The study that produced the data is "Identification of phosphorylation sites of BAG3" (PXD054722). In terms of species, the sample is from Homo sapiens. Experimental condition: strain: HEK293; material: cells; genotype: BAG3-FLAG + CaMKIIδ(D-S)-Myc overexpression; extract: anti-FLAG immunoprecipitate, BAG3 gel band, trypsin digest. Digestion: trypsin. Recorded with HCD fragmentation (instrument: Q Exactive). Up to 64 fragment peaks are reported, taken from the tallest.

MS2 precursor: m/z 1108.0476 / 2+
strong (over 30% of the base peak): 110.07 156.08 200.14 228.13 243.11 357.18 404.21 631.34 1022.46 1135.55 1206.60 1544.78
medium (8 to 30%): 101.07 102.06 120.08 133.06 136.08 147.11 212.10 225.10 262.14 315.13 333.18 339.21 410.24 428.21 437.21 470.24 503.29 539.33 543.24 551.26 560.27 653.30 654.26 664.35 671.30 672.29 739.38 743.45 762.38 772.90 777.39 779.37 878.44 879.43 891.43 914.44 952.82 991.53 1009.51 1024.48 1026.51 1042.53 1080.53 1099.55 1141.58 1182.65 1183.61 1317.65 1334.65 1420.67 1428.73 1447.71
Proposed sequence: NLEADQPLQAIMEMGAVAADK, probability 99%
Formula: C93H155N25O33S2; Theoretical neutral mass: 2214.0661 Da; Precursor mass error: +6.6 ppm; Share of listed intensity explained: 58%; Protein: BAG family molecular chaperone regulator 3 (BAG3, O95817); Protein positions: 514-534; Precursor neutral mass: 2214.081 Da; Peptide ends: one end was not made by the enzyme
Fragment assignments: {"147.11": "y1+ +K", "262.14": "y2+ +D", "333.18": "y3+ +A", "404.21": "y4+ +A", "503.29": "y5+ +V", "631.34": "y7+ +GA", "762.38": "y8+ +M", "891.43": "y9+ +E", "1022.46": "y10+ +M", "1135.55": "y11+ +I", "1206.60": "y12+ +A", "1334.65": "y13+ +Q", "1447.71": "y14+ +L", "1544.78": "y15+ +P", "772.90": "y15++", "228.13": "b2+ +NL", "357.18": "b3+ +E", "428.21": "b4+ +A", "543.24": "b5+ +D", "671.30": "b6+ +Q", "1009.51": "b9+ +PLQ", "1080.53": "b10+ +A", "653.30": "b6-H2O+", "200.14": "a2+", "1099.55": "precursor-NH3++", "315.13": "int ADQ", "339.21": "int QPL", "410.24": "int PLQA", "101.07": "immonium Q", "102.06": "immonium E"}